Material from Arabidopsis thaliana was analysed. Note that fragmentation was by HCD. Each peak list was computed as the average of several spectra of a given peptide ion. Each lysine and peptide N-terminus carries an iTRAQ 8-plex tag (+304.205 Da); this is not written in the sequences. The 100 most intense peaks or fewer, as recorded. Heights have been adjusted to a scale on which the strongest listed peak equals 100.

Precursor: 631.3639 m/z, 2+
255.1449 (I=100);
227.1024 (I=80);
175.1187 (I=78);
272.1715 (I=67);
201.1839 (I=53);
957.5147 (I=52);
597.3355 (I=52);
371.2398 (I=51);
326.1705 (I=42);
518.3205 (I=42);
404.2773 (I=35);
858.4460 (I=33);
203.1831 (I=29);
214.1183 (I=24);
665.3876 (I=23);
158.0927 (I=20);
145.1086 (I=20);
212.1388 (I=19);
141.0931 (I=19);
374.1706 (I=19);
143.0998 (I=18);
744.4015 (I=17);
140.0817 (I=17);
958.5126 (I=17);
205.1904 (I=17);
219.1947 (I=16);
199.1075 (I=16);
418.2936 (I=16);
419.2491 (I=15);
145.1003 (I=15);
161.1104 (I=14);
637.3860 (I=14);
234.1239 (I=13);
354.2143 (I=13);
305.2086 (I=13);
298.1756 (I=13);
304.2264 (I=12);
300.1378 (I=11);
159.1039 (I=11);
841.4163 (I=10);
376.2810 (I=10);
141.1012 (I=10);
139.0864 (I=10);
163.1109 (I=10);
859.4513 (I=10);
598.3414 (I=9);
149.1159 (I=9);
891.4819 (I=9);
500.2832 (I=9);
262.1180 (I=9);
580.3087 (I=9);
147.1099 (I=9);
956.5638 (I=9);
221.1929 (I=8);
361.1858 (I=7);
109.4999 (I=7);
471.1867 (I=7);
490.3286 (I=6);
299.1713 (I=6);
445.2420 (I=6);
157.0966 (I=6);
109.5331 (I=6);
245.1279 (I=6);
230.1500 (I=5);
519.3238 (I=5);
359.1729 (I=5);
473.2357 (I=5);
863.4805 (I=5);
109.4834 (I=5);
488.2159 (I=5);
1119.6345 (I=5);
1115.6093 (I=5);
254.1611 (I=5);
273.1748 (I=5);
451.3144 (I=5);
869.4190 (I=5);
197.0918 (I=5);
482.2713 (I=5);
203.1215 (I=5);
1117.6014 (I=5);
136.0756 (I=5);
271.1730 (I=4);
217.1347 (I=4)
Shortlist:
1. VNFPEVPR	99%
Intensity explained: 60% | Protein: RNA-binding protein CP33, chloroplastic (CP33, Q39061) | Residues the ladder does not order: none
Marked peaks: y1-NH3 at 158.0927; y1 at 175.1187; int(PE-CO) at 199.1075; int(FP-CO) at 217.1347; int(PE) at 227.1024; int(NF-CO) at 234.1239; int(FP) at 245.1279; y2-H2O at 254.1611; y2-NH3 at 255.1449; int(NF) at 262.1180; y2 at 272.1715; y2 13C at 273.1748; y5 2+ at 299.1713; cleaved tag at 305.2086; int(PEV) at 326.1705; y3-NH3 at 354.2143; int(NFP) at 359.1729; y3 at 371.2398; int(FPE) at 374.1706; a1 at 376.2810; b1 at 404.2773; int(FPEV) at 473.2357; y4-H2O at 482.2713; int(NFPE) at 488.2159; a2 at 490.3286; y4 at 500.2832; b2 at 518.3205; b2 13C at 519.3238; y5-NH3 at 580.3087; y5 at 597.3355; y5 13C at 598.3414; b3 at 665.3876; y6 at 744.4015; y7-NH3 at 841.4163; y7 at 858.4460; y7 13C at 859.4513; a5 at 863.4805; b5 at 891.4819